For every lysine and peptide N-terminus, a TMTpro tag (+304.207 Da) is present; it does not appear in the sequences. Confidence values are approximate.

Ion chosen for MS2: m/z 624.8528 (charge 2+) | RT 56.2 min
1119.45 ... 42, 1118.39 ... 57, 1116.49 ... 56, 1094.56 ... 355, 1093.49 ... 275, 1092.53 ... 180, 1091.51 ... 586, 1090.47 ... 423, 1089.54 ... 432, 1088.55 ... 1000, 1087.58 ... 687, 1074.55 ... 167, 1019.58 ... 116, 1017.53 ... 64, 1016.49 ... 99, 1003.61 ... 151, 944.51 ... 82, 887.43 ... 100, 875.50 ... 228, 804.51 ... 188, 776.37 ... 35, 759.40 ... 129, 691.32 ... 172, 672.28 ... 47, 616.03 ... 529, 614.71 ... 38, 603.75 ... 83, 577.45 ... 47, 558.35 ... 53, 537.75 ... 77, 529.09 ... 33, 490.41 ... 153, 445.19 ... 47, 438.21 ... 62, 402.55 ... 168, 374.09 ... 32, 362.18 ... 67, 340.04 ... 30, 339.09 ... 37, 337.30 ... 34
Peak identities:
mz,ion
374.09,y3
445.19,y4
558.35,y5
672.28,y6
759.40,y7
887.43,y8
362.18,b1
490.41,b2
577.45,b3
691.32,b4
804.51,b5
875.50,b6
1003.61,b7
1074.55,b8
776.37,a5
616.03,precursor-H2O++
Putative peptide: GQSNLAQAR
Confidence: firm, 99%
Runners-up: nothing close
Mods: only the fixed ones | Error: +0.3 ppm | Protein: Insulin-like growth factor 2 mRNA-binding protein 1 (Igf2bp1, O88477) | Location: 567-575 | Organism: Mus musculus | Observed mass: 1247.691 Da | Order not shown by the fragments: none

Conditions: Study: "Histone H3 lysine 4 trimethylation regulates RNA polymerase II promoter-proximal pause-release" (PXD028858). Sample: Mus musculus. Sample conditions: strain: E14 embryonic stem cells, DPY30-mAID; material: cells; extract: immunoprecipitate; mixed conditions: vehicle (DMSO) 0 h and auxin 8 h; anti-RNA polymerase II and IgG control pull-downs. Proteolysis: trypsin. Acquisition details: instrument Orbitrap Fusion Lumos, fragmentation CID. MS2 resolution: low (0.5 m/z tolerance).